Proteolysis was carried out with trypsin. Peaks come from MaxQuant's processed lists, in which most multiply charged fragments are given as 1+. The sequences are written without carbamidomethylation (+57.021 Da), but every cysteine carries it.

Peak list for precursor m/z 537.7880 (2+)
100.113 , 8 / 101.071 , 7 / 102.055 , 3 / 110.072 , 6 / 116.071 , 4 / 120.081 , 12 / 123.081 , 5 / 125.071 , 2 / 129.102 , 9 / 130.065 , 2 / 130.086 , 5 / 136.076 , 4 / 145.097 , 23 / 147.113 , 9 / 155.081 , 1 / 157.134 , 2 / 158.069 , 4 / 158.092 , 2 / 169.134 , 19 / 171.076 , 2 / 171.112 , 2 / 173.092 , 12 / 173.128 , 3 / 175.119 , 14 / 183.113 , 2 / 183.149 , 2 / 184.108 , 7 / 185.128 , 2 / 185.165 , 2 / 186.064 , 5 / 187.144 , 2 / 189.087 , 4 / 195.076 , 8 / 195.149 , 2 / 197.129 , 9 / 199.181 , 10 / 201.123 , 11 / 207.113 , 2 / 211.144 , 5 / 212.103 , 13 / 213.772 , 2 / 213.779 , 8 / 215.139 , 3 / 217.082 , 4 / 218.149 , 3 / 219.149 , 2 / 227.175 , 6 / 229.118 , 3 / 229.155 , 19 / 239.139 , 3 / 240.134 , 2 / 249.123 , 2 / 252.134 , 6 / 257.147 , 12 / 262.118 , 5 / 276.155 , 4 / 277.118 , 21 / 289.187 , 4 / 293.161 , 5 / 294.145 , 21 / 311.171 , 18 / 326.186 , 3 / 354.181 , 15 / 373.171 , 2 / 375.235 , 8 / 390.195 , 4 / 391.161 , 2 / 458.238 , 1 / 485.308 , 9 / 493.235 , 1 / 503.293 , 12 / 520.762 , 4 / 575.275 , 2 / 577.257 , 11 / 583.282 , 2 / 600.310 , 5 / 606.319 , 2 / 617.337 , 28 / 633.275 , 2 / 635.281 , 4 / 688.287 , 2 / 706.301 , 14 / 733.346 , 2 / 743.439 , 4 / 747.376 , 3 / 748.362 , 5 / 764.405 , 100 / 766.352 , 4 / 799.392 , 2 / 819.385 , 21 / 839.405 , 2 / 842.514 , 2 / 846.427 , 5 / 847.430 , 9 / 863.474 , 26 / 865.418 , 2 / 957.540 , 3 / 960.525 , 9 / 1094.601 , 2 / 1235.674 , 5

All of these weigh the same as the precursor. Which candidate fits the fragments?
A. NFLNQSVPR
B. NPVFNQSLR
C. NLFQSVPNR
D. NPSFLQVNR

B, i.e. NPVFNQSLR.

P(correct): 99%
What each peak is: y1 (175.119), y3 (375.235), y4 (503.293), y5 (617.337), y6 (764.405), y7 (863.474), y8 (960.525), b2 (212.103), b3 (311.171), b4 (458.238), y1-NH3 (158.092), y5-NH3 (600.310), y6-NH3 (747.376), b2-NH3 (195.076), b3-H2O (293.161), b3-NH3 (294.145), a2 (184.108), imm Q (101.071), imm F (120.081)